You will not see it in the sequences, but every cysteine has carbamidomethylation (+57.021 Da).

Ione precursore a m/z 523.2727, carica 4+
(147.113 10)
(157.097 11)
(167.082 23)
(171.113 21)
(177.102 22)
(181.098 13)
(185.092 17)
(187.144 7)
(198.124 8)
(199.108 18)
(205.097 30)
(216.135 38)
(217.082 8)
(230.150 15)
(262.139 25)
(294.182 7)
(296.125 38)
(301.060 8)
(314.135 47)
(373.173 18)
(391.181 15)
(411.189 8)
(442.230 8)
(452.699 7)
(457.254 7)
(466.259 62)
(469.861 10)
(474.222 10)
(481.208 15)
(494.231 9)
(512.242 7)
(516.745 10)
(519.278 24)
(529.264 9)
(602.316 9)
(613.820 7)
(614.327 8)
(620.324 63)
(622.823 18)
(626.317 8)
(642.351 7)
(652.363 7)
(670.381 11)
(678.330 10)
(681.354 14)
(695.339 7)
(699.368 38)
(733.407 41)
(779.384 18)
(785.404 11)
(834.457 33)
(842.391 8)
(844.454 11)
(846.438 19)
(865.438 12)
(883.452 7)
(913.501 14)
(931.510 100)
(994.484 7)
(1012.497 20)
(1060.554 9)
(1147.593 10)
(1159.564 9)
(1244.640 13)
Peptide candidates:
- FGLSKPSEPSEPTITKEDK: 0.99
PTMs: none; Formula: C92H148N22O33; Share of listed intensity explained: 77%; Cleavages seen: 13 of 18; Observed mass: 2089.062 Da; Stretches of unproven order: F1-G2, L3-K5, P6-E8
Ion assignments: 147.113 y1; 262.139 y2; 391.181 y3; 519.278 y4; 620.324 y5; 733.407 y6; 834.457 y7; 931.510 y8; 466.259 y8^2+; 1060.554 y9; 1147.593 y10; 1244.640 y11; 622.823 y11^2+; 779.384 y14^2+; 205.097 b2; 846.438 b8; 1159.564 b11; 373.173 y3-H2O; 602.316 y5-H2O; 913.501 y8-H2O; 457.254 y8-H2O^2+; 613.820 y11-H2O^2+; 177.102 a2; 157.097 int. PS-CO; 167.082 int. PS-H2O; 171.113 int. GL; 181.098 int. PT-H2O; 185.092 int. PS; 198.124 int. SK-H2O; 199.108 int. PT; 216.135 int. SK; 217.082 int. SE; 230.150 int. TK; 296.125 int. PSE-H2O; 314.135 int. PSE; 411.189 int. PSEP; 442.230 int. KPSE; 474.222 int. TKED; 670.381 int. PTITKE; 614.327 y11-H2O^2+ isotope

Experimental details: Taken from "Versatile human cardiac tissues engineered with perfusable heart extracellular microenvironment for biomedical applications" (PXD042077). Derived from Sus scrofa domesticus. Decellularized porcine heart extracellular matrix (HEM) hydrogel, used as a scaffold for engineered human cardiac tissues, was profiled by bottom-up proteomics. The design tests reproducibility across production batches from one donor (A#1–A#3) and across different donor hearts (A, B, C). Enzyme used for proteolysis: trypsin. Tandem mass spectra were obtained on Q Exactive HF by means of HCD fragmentation.